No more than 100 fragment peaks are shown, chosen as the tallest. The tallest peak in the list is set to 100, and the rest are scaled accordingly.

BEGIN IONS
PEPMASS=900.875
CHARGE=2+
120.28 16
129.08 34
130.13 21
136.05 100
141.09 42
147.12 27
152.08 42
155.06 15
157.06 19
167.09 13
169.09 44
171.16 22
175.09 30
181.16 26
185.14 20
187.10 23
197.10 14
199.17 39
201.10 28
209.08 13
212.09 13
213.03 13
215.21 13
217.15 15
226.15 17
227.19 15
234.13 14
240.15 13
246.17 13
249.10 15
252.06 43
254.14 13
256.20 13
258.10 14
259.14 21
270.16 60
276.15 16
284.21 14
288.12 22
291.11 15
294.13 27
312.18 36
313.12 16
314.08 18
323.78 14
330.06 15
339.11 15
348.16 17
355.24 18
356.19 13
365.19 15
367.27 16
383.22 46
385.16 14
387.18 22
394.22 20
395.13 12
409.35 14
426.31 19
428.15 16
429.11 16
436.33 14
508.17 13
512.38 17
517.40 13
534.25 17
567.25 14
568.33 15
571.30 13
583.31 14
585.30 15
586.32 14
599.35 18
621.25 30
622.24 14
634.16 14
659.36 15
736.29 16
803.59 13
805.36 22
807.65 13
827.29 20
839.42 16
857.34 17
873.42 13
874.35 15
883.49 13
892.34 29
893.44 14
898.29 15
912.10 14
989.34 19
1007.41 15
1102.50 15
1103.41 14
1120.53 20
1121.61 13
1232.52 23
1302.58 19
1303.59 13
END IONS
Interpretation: APTLAELDSS(ph)DSEEEK - 0.65; APTLAELDS(ph)SDSEEEK - 0.30
The peaks do not settle the modification site.
From protein: Protein spire homolog 1 (Spire1, Q52KF3)
Protein positions: 297-312
Taxon: Mus musculus
Neutral mass: 1799.735 Da
Ion assignments (best match): [(270.16, "b3"), (383.22, "b4"), (169.09, "b2"), (252.06, "b3-H2O"), (141.09, "a2"), (129.08, "y1-H2O"), (621.25, "y5"), (147.12, "y1"), (387.18, "y3-H2O"), (805.36, "y7-H3PO4"), (259.14, "y2-NH3"), (1120.53, "y10-H3PO4"), (426.31, "a5"), (355.24, "a4"), (534.25, "y4"), (276.15, "y2"), (736.29, "y6"), (365.19, "b4-H2O"), (1007.41, "y9-H3PO4"), (258.10, "y2-H2O"), (622.24, "y5 iso1"), (583.31, "b6"), (436.33, "b5-H2O"), (1121.61, "y10-H3PO4 iso1")]

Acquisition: Sample organism: Mus musculus. Which instrument? Orbitrap Fusion Lumos. Fragment tolerance: 0.5 m/z.